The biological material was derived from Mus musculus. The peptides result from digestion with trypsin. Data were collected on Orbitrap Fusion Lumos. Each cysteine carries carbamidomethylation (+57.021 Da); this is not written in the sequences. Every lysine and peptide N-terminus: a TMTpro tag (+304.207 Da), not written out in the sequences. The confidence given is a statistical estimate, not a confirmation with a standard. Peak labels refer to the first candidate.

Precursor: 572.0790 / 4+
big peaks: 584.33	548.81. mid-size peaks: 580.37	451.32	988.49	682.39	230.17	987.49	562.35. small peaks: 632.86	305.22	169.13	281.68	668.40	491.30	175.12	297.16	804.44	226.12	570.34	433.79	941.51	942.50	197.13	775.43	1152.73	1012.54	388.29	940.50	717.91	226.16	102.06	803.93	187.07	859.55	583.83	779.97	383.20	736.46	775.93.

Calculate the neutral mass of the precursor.
A neutral mass of 2284.287 Da follows from (m/z − 1.00728) × 4.

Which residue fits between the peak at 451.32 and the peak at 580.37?
Peak-to-peak difference 129.05; matches glutamate (E), residue mass 129.04.

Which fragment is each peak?
m/z 451.32: y1 +K
m/z 226.16: y1²⁺
m/z 580.37: y2 +E
m/z 736.46: y4 +GV
m/z 433.79: b2²⁺ +EK
m/z 491.30: b3²⁺ +D
m/z 548.81: b4²⁺ +D
m/z 584.33: b5²⁺ +A
m/z 632.86: b6²⁺ +P
m/z 682.39: b7²⁺ +V
m/z 717.91: b8²⁺ +A
m/z 775.43: b9²⁺ +D
m/z 803.93: b10²⁺ +G
m/z 562.35: y2-H2O
m/z 281.68: y2-H2O²⁺
m/z 169.13: internal PV-CO
m/z 187.07: internal DA
m/z 197.13: internal PV
m/z 383.20: internal DAPV
m/z 102.06: E immonium
m/z 305.22: cleaved tag

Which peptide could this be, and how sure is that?
EKDDAPVADGVEK
Confidence: very strong, 99%

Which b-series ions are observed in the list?
b2, b3, b4, b5, b6, b7, b8, b9 and b10.